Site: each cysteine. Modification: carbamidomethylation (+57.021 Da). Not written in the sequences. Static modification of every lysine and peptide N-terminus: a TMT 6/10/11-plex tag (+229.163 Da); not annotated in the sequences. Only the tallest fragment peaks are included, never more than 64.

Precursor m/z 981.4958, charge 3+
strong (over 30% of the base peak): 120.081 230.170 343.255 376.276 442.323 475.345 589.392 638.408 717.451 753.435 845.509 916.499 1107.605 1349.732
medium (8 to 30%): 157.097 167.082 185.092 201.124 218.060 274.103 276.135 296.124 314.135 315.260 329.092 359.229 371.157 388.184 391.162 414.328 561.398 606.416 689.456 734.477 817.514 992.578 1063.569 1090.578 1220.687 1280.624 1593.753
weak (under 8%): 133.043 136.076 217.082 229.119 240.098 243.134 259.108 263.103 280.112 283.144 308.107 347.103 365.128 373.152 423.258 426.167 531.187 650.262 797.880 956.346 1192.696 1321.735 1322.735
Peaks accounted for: 376.276 y1; 475.345 y2; 638.408 y3; 753.435 y4; 916.499 y5; 1063.569 y6; 1280.624 y8; 1593.753 y11; 343.255 b1; 442.323 b2; 589.392 b3; 717.451 b4; 845.509 b5; 992.578 b6; 1107.605 b7; 1220.687 b8; 1349.732 b9; 1090.578 b7-NH3; 315.260 a1; 414.328 a2; 561.398 a3; 689.456 a4; 817.514 a5; 1192.696 a8; 1321.735 a9; 157.097 int(PS-CO); 167.082 int(PS-H2O); 185.092 int(PS); 201.124 int(DL-CO); 217.082 int(SE); 218.060 int(GC); 229.119 int(DL); 243.134 int(LE); 263.103 int(FD); 274.103 int(SEG); 276.135 int(FQ); 280.112 int(CF-CO); 296.124 int(EPS-H2O); 308.107 int(CF); 314.135 int(EPS); 329.092 int(EGC-H2O); 347.103 int(EGC); 365.128 int(GCF); 371.157 int(PSEG); 391.162 int(QFD); 426.167 int(FYD); 531.187 int(PSEGC); 120.081 Imm-F; 133.043 Imm-C(cam); 136.076 Imm-Y; 230.170 whole tag; 1322.735 a9 M+1
Possible identities:
* LVFQQFDLEPSEGCFYDYVK, probability 0.99
Formula: C132[13C]8H202N26[15N]2O39S | Theoretical neutral mass: 2941.4614 Da | Error: +1.4 ppm | From protein: Complement C1r subcomponent (C1R, P00736) | Protein positions: 58-77 | Organism: Homo sapiens | Stretches of unproven order: P10-E12, G13-C14

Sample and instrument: Derived from Homo sapiens. The enzyme used for digestion was trypsin. The measurements used Q Exactive as the mass spectrometer and HCD for fragmentation.